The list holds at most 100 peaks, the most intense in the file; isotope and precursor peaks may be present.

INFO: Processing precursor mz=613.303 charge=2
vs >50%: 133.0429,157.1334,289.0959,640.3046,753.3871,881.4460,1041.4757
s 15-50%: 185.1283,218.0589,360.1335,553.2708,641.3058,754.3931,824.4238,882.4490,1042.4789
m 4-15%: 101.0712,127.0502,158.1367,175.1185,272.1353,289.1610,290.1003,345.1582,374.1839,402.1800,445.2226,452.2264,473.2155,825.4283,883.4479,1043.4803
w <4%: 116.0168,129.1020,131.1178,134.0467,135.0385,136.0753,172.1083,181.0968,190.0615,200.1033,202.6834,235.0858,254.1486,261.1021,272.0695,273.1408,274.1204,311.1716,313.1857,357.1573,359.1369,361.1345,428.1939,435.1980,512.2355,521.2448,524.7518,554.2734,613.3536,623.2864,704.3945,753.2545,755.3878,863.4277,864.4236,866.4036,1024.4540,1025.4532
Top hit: AIC(+57.02)GAISTYNR (confidence 99%)
Molecular formula: C51H84N16O17S | Cleavages seen: 9 of 10 | Protein match: Prostaglandin reductase 1 (PTGR1, Q14914) | Stretches of unproven order: A1-I2
Fragment matches: 640.3046 -> y(5)+ | 157.1334 -> a(2)+ | 289.0959 -> internal-C(+57.02)GA | 881.4460 -> y(8)+ | 133.0429 -> Imm-C(cam) | 1041.4757 -> y(9)+ | 753.3871 -> y(6)+ | 1042.4789 -> y(9)+ isotope | 882.4490 -> y(8)+ isotope | 641.3058 -> y(5)+ isotope | 218.0589 -> internal-C(+57.02)G | 824.4238 -> y(7)+ | 754.3931 -> y(6)+ isotope | 185.1283 -> b(2)+ | 553.2708 -> y(4)+ | 825.4283 -> y(7)+ isotope | 175.1185 -> y(1)+ | 452.2264 -> y(3)+ | 374.1839 -> a(4)+ | 1043.4803 -> y(9)+ 2nd isotope | 402.1800 -> b(4)+ | 272.1353 -> y(2)-NH3+ | 473.2155 -> b(5)+ | 345.1582 -> b(3)+ | 445.2226 -> a(5)+ | 289.1610 -> y(2)+ | 158.1367 -> a(2)+ isotope | 290.1003 -> internal-C(+57.02)GA isotope | 883.4479 -> y(8)+ 2nd isotope | 512.2355 -> y(9)-H2O++ | 554.2734 -> y(4)+ isotope | 435.1980 -> y(3)-NH3+ | 863.4277 -> y(8)-H2O+ | 864.4236 -> y(8)-H2O+ isotope | 1024.4540 -> y(9)-NH3+ | 136.0753 -> Imm-Y | 1025.4532 -> y(9)-NH3+ isotope | 521.2448 -> y(9)++ | 134.0467 -> Imm-C(cam) isotope | 273.1408 -> y(2)-NH3+ isotope | 274.1204 -> internal-IC(+57.02)

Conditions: The sample under study is from Homo sapiens. Recorded for this sample: run type: fraction series; strain: MHCC97H; material: cells; health: hepatocellular carcinoma; method: Q Exactive, data-dependent LC-MS/MS. Precursors were fragmented using HCD.